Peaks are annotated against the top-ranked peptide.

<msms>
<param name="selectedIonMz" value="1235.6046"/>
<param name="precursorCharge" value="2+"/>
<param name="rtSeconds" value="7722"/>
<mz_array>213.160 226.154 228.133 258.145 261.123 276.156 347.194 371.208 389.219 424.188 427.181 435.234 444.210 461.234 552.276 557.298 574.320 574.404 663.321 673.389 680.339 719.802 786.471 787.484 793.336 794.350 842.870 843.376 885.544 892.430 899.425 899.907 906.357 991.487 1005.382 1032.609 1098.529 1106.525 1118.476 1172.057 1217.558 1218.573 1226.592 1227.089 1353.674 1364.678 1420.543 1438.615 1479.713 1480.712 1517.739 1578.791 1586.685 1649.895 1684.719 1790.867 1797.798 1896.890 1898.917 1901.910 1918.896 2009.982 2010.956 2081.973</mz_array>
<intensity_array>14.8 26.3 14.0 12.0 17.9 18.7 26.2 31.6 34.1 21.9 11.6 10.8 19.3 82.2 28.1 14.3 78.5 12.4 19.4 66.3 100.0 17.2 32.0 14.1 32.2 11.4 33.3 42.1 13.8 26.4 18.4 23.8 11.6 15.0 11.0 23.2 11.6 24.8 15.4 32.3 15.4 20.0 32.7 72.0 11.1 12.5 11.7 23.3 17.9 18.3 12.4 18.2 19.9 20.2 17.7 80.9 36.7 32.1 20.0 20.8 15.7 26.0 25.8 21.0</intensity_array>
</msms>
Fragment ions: 213.160 -> int(VI) | 226.154 -> b2 | 228.133 -> int(IN) | 258.145 -> y2-H2O | 261.123 -> int(PY) | 276.156 -> y2 | 347.194 -> y3 | 371.208 -> b3-H2O | 389.219 -> b3 | 424.188 -> int(PYY) | 427.181 -> int(PDVD) | 444.210 -> y4-NH3 | 461.234 -> y4 | 552.276 -> b4 | 557.298 -> y5-NH3 | 574.320 -> y5 | 663.321 -> b5-NH3 | 673.389 -> y6 | 680.339 -> b5 | 719.802 -> b12(2+) | 786.471 -> y7 | 793.336 -> b13(2+) | 842.870 -> b14(2+) | 843.376 -> b14(2+) M+1 | 885.544 -> y8 | 892.430 -> b7 | 899.425 -> b15(2+) | 991.487 -> b8 | 1032.609 -> y9 | 1106.525 -> b9 | 1226.592 -> prec-H2O(2+) | 1227.089 -> prec-NH3(2+) | 1364.678 -> y12 | 1438.615 -> b12 | 1479.713 -> y13 | 1480.712 -> y13 M+1 | 1578.791 -> y14 | 1684.719 -> b14 | 1790.867 -> y16 | 1797.798 -> b15 | 1896.890 -> b16 | 1901.910 -> y17-NH3 | 1918.896 -> y17 | 2009.982 -> b17 | 2081.973 -> y18
Assignment: KPYYQPDVDC(cam)GDFVIVINAEK, probability 99%
Chemical formula: C112H168N26O35S
Calculated monoisotopic mass: 2469.1886 Da
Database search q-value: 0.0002
Taxon: Aquifex aeolicus
Order taken from the database: K1-P2, P6-D7, C10-D12, E20-K21

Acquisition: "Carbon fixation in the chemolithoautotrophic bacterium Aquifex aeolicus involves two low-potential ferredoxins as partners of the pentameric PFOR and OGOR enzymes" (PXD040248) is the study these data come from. Origin (species): Aquifex aeolicus. Conditions of this sample: strain: VF5; material: cells; medium: SME mineral medium with thiosulfate under H2/CO2; time: late exponential phase; extract: total protein extract (5% SDS), S-Trap digestion. Cleavage enzyme: trypsin. These are HCD spectra acquired on Q Exactive.